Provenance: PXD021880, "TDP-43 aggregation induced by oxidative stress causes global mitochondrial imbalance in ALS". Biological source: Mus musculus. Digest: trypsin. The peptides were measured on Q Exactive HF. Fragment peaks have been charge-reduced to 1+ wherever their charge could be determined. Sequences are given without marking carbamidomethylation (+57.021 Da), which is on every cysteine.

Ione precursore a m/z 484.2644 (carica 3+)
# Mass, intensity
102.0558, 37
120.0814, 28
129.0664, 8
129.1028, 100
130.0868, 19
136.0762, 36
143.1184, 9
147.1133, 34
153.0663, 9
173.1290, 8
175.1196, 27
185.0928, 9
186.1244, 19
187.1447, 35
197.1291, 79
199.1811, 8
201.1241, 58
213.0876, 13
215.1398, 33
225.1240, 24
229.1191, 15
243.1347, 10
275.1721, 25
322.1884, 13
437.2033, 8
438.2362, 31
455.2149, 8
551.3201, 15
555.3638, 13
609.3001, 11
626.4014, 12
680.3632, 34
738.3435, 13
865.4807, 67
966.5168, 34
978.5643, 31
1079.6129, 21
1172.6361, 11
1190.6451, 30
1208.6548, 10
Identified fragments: y1+ +K = 147.1133 | y3+ +GA = 275.1721 | y4+ +Y = 438.2362 | y5+ +L = 551.3201 | y6+ +E = 680.3632 | y8+ +GK = 865.4807 | y9+ +L = 978.5643 | y10+ +T = 1079.6129 | y11+ +E = 1208.6548 | b2+ +EL = 243.1347 | y1-H2O+ = 129.1028 | y1-NH3+ = 130.0868 | y2-NH3+ = 201.1241 | y11-H2O+ = 1190.6451 | b2-H2O+ = 225.1240 | b4-H2O+ = 455.2149 | a1+ = 102.0558 | a2+ = 215.1398 | internal GA = 129.0664 | internal GK = 186.1244 | immonium Y = 136.0762
Candidate: ELETLGKELYGAK - high
Monoisotopic mass: 1449.7715 Da
Intensity explained: 65%
Bonds covered: 9 of 12
Organism: Mus musculus
Observed mass: 1449.771 Da
Order not shown by the fragments: E1-L2, G6-K7, G11-A12